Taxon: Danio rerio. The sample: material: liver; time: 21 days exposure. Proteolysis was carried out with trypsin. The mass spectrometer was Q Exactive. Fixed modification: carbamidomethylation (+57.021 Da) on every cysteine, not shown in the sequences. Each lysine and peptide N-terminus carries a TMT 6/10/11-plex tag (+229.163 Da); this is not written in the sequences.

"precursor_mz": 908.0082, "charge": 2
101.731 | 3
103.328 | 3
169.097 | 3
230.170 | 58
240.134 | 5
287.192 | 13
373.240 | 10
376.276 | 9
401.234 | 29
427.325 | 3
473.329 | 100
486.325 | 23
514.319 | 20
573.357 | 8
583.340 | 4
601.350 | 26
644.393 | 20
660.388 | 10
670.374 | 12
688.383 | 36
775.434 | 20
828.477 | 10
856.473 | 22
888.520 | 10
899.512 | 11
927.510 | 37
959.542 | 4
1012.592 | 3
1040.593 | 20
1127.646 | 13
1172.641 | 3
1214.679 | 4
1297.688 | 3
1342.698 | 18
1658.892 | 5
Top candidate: GNLSSPAAIMGNPK (confident)
Precursor mass error: -5.9 ppm | Share of listed intensity explained: 95% | Bonds covered: 11 of 13 | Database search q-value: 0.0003 | Termini: one end was not made by the enzyme | Order not shown by the fragments: P6-A7, G11-N12
What each peak is:
101.731 | 3 (n/a)
103.328 | 3 (n/a)
169.097 | 3 (int. PA)
230.170 | 58 (cleaved tag)
240.134 | 5 (int. PAA)
287.192 | 13 (b1)
373.240 | 10 (a2)
376.276 | 9 (y1)
401.234 | 29 (b2)
427.325 | 3 (n/a)
473.329 | 100 (y2)
486.325 | 23 (a3)
514.319 | 20 (b3)
573.357 | 8 (a4)
583.340 | 4 (b4-18)
601.350 | 26 (b4)
644.393 | 20 (y4)
660.388 | 10 (a5)
670.374 | 12 (b5-18)
688.383 | 36 (b5)
775.434 | 20 (y5)
828.477 | 10 (a7)
856.473 | 22 (b7)
888.520 | 10 (y6)
899.512 | 11 (a8)
927.510 | 37 (b8)
959.542 | 4 (n/a)
1012.592 | 3 (n/a)
1040.593 | 20 (b9)
1127.646 | 13 (y9)
1172.641 | 3 (n/a)
1214.679 | 4 (y10)
1297.688 | 3 (n/a)
1342.698 | 18 (b12)
1658.892 | 5 (n/a)